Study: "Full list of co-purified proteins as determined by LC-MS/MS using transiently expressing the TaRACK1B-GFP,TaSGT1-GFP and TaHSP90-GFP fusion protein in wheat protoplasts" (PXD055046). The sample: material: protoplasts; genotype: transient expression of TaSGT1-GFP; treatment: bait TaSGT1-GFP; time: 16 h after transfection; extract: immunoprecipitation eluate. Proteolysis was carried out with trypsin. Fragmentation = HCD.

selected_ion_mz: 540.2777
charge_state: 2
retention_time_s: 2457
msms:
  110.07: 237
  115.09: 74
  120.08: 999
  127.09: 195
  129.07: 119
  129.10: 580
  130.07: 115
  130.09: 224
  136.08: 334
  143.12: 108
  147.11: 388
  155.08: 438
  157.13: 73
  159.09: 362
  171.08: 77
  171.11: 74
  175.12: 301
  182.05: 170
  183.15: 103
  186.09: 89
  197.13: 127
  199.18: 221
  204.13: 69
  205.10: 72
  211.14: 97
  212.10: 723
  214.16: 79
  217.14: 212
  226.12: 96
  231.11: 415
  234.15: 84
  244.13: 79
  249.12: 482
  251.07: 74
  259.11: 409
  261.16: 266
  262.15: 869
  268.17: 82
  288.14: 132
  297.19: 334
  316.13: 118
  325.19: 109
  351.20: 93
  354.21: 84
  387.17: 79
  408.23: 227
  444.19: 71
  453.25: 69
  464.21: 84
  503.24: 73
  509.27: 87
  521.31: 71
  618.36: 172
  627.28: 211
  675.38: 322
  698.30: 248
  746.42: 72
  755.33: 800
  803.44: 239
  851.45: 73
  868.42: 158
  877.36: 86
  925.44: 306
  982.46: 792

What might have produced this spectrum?
EFGAGPLFNK (0.99)

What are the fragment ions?
120.08 immonium F | 129.10 y1-H2O | 130.09 y1-NH3 | 147.11 y1 | 226.12 int AGP | 244.13 y2-NH3 | 249.12 a2 | 259.11 b2-H2O | 261.16 y2 | 268.17 int GPL | 316.13 b3-H2O | 387.17 b4-H2O | 408.23 y3 | 444.19 b5-H2O | 521.31 y4 | 618.36 y5 | 675.38 y6 | 746.42 y7 | 803.44 y8

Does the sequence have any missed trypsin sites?
No missed cleavages.

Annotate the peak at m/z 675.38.
Ion: y6. m/z: 675.38. Corresponds to the last 6 residues (GPLFNK), charge 1+.